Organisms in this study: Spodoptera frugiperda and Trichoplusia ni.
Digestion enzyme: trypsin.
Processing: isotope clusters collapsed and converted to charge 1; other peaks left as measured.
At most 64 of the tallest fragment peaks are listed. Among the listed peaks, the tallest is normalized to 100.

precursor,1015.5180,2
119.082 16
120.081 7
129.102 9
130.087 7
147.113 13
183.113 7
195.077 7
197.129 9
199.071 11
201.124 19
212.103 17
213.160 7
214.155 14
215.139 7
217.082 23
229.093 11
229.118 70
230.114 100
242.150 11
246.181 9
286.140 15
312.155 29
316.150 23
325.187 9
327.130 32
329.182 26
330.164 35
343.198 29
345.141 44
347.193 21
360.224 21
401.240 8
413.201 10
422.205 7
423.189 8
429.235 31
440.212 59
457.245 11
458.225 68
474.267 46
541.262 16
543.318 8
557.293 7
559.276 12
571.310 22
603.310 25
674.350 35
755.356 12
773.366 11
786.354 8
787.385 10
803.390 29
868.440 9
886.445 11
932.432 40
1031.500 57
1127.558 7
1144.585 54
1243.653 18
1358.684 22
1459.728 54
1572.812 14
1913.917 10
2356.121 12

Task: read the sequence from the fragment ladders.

The uncharged mass of the precursor at m/z 1015.5180 (2+) is 2029.021 Da.

Series: y; read from: C-terminus; start: water plus a proton (19.018):
y1 147.113: +128.095 = K
y2 246.181: +99.068 = V
y3 360.224: +114.043 = N
y4 474.267: +114.043 = N
y5 603.310: +129.043 = E
y6 674.350: +71.040 = A
y7 803.390: +129.040 = E
y8 932.432: +129.042 = E
y9 1031.500: +99.068 = V
y10 1144.585: +113.085 = L/I
y11 1243.653: +99.068 = V
y12 1358.684: +115.031 = D
y13 1459.728: +101.044 = T
y14 1572.812: +113.084 = L/I
From the last y ion to the intact peptide (MH+): 457.22 = unidentified residues

The b series goes from the N-terminus, and its starting value is a proton (1.007):
b2 229.118: +228.111 = a gap that fits D + L/I, or E + V, or M + P (order open)
b3 330.164: +101.046 = T
b4 458.225: +128.061 = Q
b5 571.310: +113.085 = L/I
b7 787.385: +216.075 = a gap that fits D + T, or E + S (order open)
b8 886.445: +99.060 = V

Together the steps give [228.111 Da]TQLTDVLVEEAENNVK, with each open stretch written as its mass. Leu and Ile weigh the same, so both are written L.

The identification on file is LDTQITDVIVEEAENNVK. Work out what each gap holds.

228.111 = LD (calculated 228.111)
Whole peptide: calculated 2029.022 Da, measured 2029.021.

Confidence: high, 99%
Peak annotations:
129.102 y1-H2O
130.087 y1-NH3
147.113 y1
197.129 internal-IT-H2O
199.071 internal-DT-H2O
201.124 a2
212.103 internal-TQ-H2O
213.160 internal-VI
214.155 internal-QI-CO
215.139 internal-IT
217.082 internal-DT
229.093 internal-NN
229.118 b2
230.114 internal-TQ
242.150 internal-QI
246.181 y2
312.155 b3-H2O
316.150 internal-TDV
327.130 internal-DTQ-H2O
330.164 b3
343.198 y3-NH3
345.141 internal-DTQ
360.224 y3
429.235 internal-ITDV
440.212 b4-H2O
457.245 y4-NH3
458.225 b4
474.267 y4
571.310 b5
603.310 y5
674.350 y6
787.385 b7
803.390 y7
868.440 b8-H2O
886.445 b8
932.432 y8
1031.500 y9
1127.558 y10-NH3
1144.585 y10
1243.653 y11
1358.684 y12
1459.728 y13
1572.812 y14